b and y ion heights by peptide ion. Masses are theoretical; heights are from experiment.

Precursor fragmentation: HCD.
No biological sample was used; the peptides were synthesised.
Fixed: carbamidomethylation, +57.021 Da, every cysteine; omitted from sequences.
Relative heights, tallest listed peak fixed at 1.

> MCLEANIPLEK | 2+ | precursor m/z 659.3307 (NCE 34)
147.113: 0.62 [y1]
276.155: 0.16 [y2]
292.078: 0.48 [b2]
357.213: 0.07 [y6^2+]
405.162: 0.10 [b3]
486.292: 1.00 [y4]
599.376: 0.10 [y5]
713.419: 0.06 [y6]
784.456: 0.27 [y7]
913.499: 0.25 [y8]
1026.583: 0.25 [y9]
1186.614: 0.07 [y10]

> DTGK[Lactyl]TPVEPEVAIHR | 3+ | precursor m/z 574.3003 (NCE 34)
175.119: 0.15 [y1]
213.135: 0.01 [y3^2+]
217.082: 0.13 [b2]
248.653: 0.02 [y4^2+]
312.178: 0.10 [y2]
336.664: 0.01 [b6^2+]
411.235: 0.27 [y7^2+]
425.262: 0.10 [y3]
474.219: 0.07 [b4]
475.756: 0.01 [y8^2+]
496.299: 0.31 [y4]
499.245: 0.01 [b9^2+]
573.817: 0.17 [y10^2+]
575.267: 0.12 [b5]
595.367: 0.31 [y5]
624.341: 0.09 [y11^2+]
672.320: 0.03 [b6]
724.399: 0.14 [y12^2+]
724.410: 0.14 [y6]
771.388: 0.03 [b7]
821.463: 1.00 [y7]
900.431: 0.01 [b8]
950.505: 0.33 [y8]
1049.574: 0.11 [y9]
1146.627: 0.17 [y10]
1247.674: 0.02 [y11]

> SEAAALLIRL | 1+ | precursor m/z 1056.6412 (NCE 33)
288.119: 0.34 [b3]
288.203: 0.17 [y2]
359.156: 0.40 [b4]
401.287: 0.11 [y3]
430.193: 0.89 [b5]
514.371: 0.12 [y4]
543.277: 0.99 [b6]
656.361: 0.56 [b7]
840.567: 1.00 [y8]
925.547: 0.41 [b9]

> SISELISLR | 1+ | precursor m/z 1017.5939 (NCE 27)
175.119: 0.91 [y1]
201.123: 0.07 [b2]
288.203: 0.13 [y2]
375.235: 0.14 [y3]
417.198: 0.25 [b4]
488.319: 0.11 [y4]
530.282: 0.62 [b5]
601.403: 1.00 [y5]
643.366: 0.30 [b6]
730.398: 0.19 [b7]

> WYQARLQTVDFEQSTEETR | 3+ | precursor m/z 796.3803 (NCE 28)
175.119: 0.10 [y1]
276.167: 0.23 [y2]
350.150: 0.23 [b2]
405.209: 0.15 [y3]
425.699: 0.08 [y7^2+]
473.748: 0.05 [b7^2+]
478.208: 0.10 [b3]
524.272: 0.15 [b8^2+]
534.252: 0.23 [y4]
563.754: 0.05 [y9^2+]
573.806: 0.03 [b9^2+]
631.320: 0.23 [b10^2+]
635.299: 0.38 [y5]
704.854: 0.08 [b11^2+]
705.347: 0.15 [b5]
722.332: 1.00 [y6]
769.375: 0.10 [b12^2+]
785.355: 0.05 [y13^2+]
818.431: 0.10 [b6]
850.390: 0.82 [y7]
919.948: 0.10 [y15^2+]
946.489: 0.23 [b7]
955.466: 0.26 [y16^2+]
979.433: 0.51 [y8]
1019.495: 0.90 [y17^2+]
1047.537: 0.21 [b8]
1101.027: 0.36 [y18^2+]
1126.501: 0.31 [y9]
1146.605: 0.21 [b9]
1241.528: 0.46 [y10]
1261.632: 0.33 [b10]
1340.596: 0.08 [y11]
1408.701: 0.08 [b11]
1441.644: 0.05 [y12]
1537.743: 0.08 [b12]

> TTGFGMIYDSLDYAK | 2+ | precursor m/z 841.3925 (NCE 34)
147.113: 1.00 [y1]
203.103: 0.54 [b2]
218.150: 0.45 [y2]
260.124: 0.23 [b3]
381.213: 0.81 [y3]
496.240: 0.54 [y4]
595.254: 0.27 [b6]
609.324: 0.32 [y5]
696.356: 0.65 [y6]
811.383: 0.23 [y7]
974.447: 0.99 [y8]
1087.531: 0.66 [y9]
1275.593: 0.30 [y11]
1479.682: 0.26 [y13]

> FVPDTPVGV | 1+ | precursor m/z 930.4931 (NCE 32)
175.108: 0.02 [y2]
247.144: 0.04 [b2]
274.176: 0.06 [y3]
344.197: 0.03 [b3]
371.229: 1.00 [y4]
472.277: 0.19 [y5]
560.271: 0.04 [b5]
657.324: 0.01 [b6]
684.356: 0.46 [y7]
783.425: 0.02 [y8]